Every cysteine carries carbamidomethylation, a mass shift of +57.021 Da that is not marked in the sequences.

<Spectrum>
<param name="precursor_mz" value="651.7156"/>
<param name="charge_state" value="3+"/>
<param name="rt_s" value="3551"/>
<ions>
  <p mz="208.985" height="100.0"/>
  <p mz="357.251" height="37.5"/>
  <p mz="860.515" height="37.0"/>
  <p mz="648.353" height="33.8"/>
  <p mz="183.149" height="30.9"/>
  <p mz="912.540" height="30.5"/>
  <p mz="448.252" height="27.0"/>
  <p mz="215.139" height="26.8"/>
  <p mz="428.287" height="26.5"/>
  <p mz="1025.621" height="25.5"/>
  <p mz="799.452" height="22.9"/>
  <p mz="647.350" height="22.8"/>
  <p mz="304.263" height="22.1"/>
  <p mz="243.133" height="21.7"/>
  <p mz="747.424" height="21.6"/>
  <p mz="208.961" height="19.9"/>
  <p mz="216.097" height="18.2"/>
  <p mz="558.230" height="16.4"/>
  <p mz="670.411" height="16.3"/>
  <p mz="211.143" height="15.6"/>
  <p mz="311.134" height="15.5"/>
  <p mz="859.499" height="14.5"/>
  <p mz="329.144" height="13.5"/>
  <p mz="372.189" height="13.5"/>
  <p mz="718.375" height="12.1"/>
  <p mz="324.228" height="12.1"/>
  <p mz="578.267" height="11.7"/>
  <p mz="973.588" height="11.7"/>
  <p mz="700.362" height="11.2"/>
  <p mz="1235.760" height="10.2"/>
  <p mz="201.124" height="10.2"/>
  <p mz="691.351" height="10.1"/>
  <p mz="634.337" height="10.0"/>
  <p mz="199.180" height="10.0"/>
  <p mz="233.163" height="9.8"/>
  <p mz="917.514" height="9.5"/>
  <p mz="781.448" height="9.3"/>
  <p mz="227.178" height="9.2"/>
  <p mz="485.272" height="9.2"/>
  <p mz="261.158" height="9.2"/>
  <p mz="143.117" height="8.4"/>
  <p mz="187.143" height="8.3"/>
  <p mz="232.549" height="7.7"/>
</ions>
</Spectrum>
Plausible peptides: {"EIFISQPILLELEAPIK": "60%", "EIFLSQPILLELEAPLK": "35%"}
Assigned peaks (first sequence):
215.139  a2
243.133  b2
324.228  int(PIL)
357.251  y3
372.189  b3-H2O
428.287  y4
485.272  b4-H2O
670.411  y6
700.362  b6-H2O
718.375  b6
781.448  y7-H2O
799.452  y7
912.540  y8
1025.621  y9
1235.760  y11

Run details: Species: Toxoplasma gondii GT1. Recorded for this sample: material: tachyzoites. Cleavage enzyme: trypsin. Mass spectrometer used: Q Exactive.